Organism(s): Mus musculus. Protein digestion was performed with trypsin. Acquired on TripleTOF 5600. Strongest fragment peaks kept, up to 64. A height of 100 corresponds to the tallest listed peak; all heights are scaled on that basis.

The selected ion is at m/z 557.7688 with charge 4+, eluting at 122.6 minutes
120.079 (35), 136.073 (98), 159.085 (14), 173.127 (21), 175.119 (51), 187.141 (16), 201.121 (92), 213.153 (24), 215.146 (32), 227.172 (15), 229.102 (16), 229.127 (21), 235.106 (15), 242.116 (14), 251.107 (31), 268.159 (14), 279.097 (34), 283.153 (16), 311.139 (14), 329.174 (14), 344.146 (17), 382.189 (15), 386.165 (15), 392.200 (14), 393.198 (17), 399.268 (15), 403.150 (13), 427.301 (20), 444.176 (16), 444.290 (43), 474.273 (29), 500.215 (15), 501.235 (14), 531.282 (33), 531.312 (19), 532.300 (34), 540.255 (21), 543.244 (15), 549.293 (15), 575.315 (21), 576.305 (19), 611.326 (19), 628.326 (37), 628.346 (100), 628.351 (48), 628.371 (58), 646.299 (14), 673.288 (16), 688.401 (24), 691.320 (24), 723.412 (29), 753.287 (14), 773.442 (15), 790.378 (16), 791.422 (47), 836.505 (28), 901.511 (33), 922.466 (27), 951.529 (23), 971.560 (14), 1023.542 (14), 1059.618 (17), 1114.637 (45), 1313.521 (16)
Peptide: DLYANNVLSGGTTMYPGIADR
Assignment confidence: 90%
PTMs: none
Chemical formula: C96H150N26O33S
Backbone bonds with an ion: 11 of 20
Observed mass: 2227.046 Da
Residues the ladder does not order: D1-L2, A4-N6, L8-T12, I18-D20
Fragment matches: y6 (628.346), immonium Y (136.073), a2 (201.121), y1 (175.119), y7 (791.422), y5 (531.282), y4 (474.273), y8 (922.466), b6 (691.320), b2 (229.127), y6-NH3 (611.326), y3-NH3 (344.146), b6-H2O (673.288), b7 (790.378), y9 (1023.542), b3 (392.200)